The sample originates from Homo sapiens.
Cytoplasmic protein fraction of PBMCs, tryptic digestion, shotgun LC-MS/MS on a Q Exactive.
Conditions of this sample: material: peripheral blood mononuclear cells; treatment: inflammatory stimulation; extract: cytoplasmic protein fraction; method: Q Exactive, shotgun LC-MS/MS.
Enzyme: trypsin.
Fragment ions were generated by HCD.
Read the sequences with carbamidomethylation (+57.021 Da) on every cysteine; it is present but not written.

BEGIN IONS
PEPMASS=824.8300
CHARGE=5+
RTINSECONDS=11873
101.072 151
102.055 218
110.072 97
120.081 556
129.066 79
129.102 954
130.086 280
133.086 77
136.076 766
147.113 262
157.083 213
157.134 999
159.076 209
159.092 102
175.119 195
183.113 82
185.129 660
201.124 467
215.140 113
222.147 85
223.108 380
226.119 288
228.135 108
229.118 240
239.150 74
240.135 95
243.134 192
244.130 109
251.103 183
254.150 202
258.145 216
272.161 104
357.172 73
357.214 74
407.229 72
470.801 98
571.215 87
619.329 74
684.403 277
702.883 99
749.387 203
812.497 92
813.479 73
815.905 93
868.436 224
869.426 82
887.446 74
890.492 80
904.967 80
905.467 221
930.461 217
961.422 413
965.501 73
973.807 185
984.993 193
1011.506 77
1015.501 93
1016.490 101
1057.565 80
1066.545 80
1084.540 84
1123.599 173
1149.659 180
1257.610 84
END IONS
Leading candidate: LASYLDKVQALEEANNDLENKIQDWYDKKGPAAIQK via the M+1 peak
Estimated probability: 80%
Next best: none in contention
Annotated peaks:
157.13: a2
129.10: y1-H2O
136.08: immonium Y
185.13: b2
226.12: internal GPA
130.09: y1-NH3
684.40: y7
147.11: y1
102.06: immonium E
258.15: y2-NH3
254.15: b3-H2O
101.07: immonium Q
272.16: b3
159.09: immonium W
702.88: y12²⁺
470.80: y9²⁺
240.14: internal PAA
815.91: y14-NH3²⁺
812.50: y8
1057.57: y18-H2O²⁺
890.49: b8
357.21: internal LDK